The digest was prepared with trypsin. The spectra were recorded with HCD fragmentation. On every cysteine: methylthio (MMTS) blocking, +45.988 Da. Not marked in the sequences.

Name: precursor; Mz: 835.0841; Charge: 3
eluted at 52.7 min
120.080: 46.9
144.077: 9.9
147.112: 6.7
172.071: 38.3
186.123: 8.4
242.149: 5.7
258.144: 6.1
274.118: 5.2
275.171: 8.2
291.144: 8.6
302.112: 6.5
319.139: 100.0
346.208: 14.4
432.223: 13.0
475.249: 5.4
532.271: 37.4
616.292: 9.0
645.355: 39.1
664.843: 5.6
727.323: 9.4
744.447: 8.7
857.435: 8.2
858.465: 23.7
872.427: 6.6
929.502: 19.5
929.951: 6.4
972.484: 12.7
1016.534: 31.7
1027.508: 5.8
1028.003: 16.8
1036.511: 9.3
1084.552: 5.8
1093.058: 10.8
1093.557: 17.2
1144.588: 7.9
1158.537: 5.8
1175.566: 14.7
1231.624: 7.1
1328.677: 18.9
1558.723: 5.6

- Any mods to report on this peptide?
  The answer is no.

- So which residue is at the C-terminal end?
  K, that is, lysine.

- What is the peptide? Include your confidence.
  * NGFIQSLKDDPSQSNNLLGEAQK, near certain, 99%

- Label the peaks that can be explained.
  147.112 -> y1 | 275.171 -> y2 | 346.208 -> y3 | 475.249 -> y4 | 532.271 -> y5 | 645.355 -> y6 | 872.427 -> y16++ | 972.484 -> y18++ | 1036.511 -> y19++ | 1093.058 -> y20++ | 172.071 -> b2 | 319.139 -> b3 | 432.223 -> b4 | 929.951 -> b17++ | 258.144 -> y2-NH3 | 1027.508 -> y19-H2O++ | 1028.003 -> y19-NH3++ | 1084.552 -> y20-NH3++ | 302.112 -> b3-NH3 | 144.077 -> a2 | 291.144 -> a3 | 242.149 -> internal IQ | 120.080 -> Imm-F | 1093.557 -> y20++ M+1

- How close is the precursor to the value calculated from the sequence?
  Theoretical m/z = 835.0856, thus error = -1.8 ppm.

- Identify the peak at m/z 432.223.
  Ion b4 is the peak at m/z 432.223: the first 4 residues (NGFI), charge 1+.

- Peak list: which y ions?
  y1, y2, y3, y4, y5, y6, y16, y18, y19 and y20.

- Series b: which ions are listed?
  b2, b3, b4 and b17.